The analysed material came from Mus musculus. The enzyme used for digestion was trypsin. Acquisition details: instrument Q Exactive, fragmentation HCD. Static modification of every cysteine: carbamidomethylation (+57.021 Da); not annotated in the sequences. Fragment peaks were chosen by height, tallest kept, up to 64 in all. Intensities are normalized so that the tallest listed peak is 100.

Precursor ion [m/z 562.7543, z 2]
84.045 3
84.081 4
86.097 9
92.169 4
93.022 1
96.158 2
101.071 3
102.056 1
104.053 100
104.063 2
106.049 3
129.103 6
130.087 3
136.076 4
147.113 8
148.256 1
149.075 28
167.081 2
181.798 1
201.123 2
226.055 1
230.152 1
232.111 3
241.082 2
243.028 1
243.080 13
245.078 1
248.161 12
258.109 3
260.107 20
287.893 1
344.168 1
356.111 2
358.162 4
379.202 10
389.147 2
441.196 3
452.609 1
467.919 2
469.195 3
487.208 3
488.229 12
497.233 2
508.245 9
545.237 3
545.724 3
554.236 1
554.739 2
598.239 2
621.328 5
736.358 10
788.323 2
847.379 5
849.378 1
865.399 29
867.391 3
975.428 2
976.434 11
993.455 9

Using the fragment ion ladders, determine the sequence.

The 2+ precursor ion, m/z 562.7543, has neutral mass 1123.494 Da.

For the y series, read from the C-terminus and start from water plus a proton (19.018):
y1 147.113: +128.095 = K
y2 248.161: +101.048 = T
y3 379.202: +131.041 = M
y4 508.245: +129.043 = E
y5 621.328: +113.083 = L/I
y6 736.358: +115.030 = D
y7 865.399: +129.041 = E
y8 993.455: +128.056 = Q
Step from the last y ion to MH+: 131.05 = M

The b ladder begins at 1.007 (a proton) and is read from the N-terminus:
b2 260.107: +259.100 = a gap (could be C(+57.02) + V, or M + Q, in either order)
b3 389.147: +129.040 = E

Result: MQEDIEMTK, 1123.489 Da (calculated). Note that the steps do not separate L from I.

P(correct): 0.99
What each peak is: y1 147.113; y2 248.161; y3 379.202; y4 508.245; y5 621.328; y6 736.358; y7 865.399; y8 993.455; y8++ 497.233; b2 260.107; b3 389.147; y1-H2O 129.103; y1-NH3 130.087; y2-H2O 230.152; y8-NH3 976.434; y8-H2O++ 488.229; b2-NH3 243.080; a2 232.111; parent-NH3++ 554.236; int(ED) 245.078; int(QE) 258.109; int(EDI) 358.162; int(EDIE) 487.208; immonium E-H2O 84.045; immonium K-NH3 84.081; immonium L/I 86.097; immonium Q 101.071; immonium E 102.056; immonium M 104.053